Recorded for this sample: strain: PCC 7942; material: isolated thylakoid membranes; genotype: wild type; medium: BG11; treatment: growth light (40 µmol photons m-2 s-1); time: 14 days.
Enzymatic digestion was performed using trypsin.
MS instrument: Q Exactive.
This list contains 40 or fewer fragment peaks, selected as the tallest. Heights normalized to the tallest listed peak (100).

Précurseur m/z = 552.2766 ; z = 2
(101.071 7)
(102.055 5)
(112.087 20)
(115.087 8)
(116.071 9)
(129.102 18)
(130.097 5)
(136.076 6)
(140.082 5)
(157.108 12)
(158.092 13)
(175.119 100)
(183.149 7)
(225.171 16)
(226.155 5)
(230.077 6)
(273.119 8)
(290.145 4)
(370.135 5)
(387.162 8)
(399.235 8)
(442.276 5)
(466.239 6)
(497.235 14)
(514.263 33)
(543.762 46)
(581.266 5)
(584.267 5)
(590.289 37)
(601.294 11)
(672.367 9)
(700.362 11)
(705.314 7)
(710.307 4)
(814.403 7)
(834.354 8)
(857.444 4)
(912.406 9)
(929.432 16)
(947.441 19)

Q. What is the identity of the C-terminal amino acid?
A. R (arginine).

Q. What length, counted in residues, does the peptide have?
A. The peptide has 9 residues.

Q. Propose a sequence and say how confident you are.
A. RLEDSVNDR
Confidence: 0.99

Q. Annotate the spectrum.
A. 175.119 (y1), 290.145 (y2), 590.289 (y5), 705.314 (y6), 834.354 (y7), 947.441 (y8), 399.235 (b3), 514.263 (b4), 601.294 (b5), 700.362 (b6), 814.403 (b7), 929.432 (b8), 157.108 (y1-H2O), 158.092 (y1-NH3), 273.119 (y2-NH3), 387.162 (y3-NH3), 497.235 (b4-NH3), 584.267 (b5-NH3), 912.406 (b8-NH3), 672.367 (a6), 543.762 (precursor-NH3++), 230.077 (internal-ND), 102.055 (Imm-E), 112.087 (Imm-R-NH3)

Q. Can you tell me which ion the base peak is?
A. At m/z 175.119: y1, corresponding to the last residue (R), charge 1+.

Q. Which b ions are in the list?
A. b3, b4, b5, b6, b7 and b8.